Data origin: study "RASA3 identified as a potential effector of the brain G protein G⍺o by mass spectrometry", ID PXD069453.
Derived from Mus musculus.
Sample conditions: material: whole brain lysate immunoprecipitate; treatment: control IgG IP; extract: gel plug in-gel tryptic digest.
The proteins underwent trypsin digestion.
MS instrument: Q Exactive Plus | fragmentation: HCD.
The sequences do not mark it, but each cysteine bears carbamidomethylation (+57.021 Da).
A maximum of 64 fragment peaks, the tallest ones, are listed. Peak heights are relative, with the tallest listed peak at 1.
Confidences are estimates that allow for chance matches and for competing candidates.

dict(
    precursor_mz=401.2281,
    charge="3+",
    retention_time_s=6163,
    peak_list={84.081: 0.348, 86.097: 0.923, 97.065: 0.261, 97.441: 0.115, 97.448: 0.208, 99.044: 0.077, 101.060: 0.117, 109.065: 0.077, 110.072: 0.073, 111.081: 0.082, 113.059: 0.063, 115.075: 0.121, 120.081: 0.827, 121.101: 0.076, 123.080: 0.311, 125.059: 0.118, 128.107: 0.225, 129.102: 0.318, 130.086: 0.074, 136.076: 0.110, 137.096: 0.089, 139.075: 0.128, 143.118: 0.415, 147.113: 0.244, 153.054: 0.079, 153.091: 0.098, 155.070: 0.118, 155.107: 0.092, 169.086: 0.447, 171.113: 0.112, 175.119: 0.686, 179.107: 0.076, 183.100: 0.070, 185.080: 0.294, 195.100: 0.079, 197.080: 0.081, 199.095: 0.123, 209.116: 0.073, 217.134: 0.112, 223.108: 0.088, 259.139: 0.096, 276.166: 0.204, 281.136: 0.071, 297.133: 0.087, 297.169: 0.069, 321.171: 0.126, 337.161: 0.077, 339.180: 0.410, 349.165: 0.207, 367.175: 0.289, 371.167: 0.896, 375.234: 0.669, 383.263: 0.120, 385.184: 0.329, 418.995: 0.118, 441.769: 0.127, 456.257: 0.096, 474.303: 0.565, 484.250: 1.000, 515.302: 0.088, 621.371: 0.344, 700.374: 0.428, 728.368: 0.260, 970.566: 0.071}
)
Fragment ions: 484.250: b4; 86.097: L/I immonium; 371.167: b3; 120.081: F immonium; 175.119: y1; 375.234: y3; 474.303: y4; 700.374: a6; 621.371: y5; 728.368: b6; 276.166: y2; 456.257: a4; 259.139: y2-17
Possible identities: {"(+42.01)-RGDLPFVVTR": 0.75}